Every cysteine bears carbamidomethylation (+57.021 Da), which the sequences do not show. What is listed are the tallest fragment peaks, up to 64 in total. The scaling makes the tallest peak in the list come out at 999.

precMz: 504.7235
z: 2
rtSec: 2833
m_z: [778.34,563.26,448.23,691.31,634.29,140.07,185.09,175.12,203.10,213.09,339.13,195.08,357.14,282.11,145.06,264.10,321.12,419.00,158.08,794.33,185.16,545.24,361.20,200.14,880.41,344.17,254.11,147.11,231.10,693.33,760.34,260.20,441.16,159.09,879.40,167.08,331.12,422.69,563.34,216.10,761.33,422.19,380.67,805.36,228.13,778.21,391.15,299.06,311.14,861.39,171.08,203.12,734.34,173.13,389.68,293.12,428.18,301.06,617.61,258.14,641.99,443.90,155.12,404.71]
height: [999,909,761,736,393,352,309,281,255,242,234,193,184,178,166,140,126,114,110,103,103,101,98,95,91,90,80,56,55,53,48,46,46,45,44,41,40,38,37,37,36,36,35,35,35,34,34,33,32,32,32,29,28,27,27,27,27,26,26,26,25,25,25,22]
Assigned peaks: {"175.12": "y1", "361.20": "y2", "448.23": "y3", "563.26": "y4", "634.29": "y5", "691.31": "y6", "778.34": "y7", "389.68": "y7²⁺", "879.40": "y8", "231.10": "b2", "344.17": "y2-NH3", "545.24": "y4-H2O", "760.34": "y7-H2O", "380.67": "y7-H2O²⁺", "861.39": "y8-H2O", "213.09": "b2-H2O", "357.14": "b4-H2O", "203.10": "a2", "145.06": "int SG", "216.10": "int SGA", "331.12": "int SGAD", "159.09": "immonium W"}
Interpretation: ETSGADSWR [very strong, 99%]
Modifications: none
Mass error: +1.6 ppm
Share of listed intensity explained: 64%
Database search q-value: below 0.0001
Organism: Bdellovibrio bacteriovorus
Precursor neutral mass: 1007.432 Da

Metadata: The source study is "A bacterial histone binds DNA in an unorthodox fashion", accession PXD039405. Sample details: organism: Bdellovibrio bacteriovorus; material: cells; extract: whole cell extract; method: Q Exactive, HCD, 120 min gradient. Digestion: trypsin. Peptides were fragmented with HCD.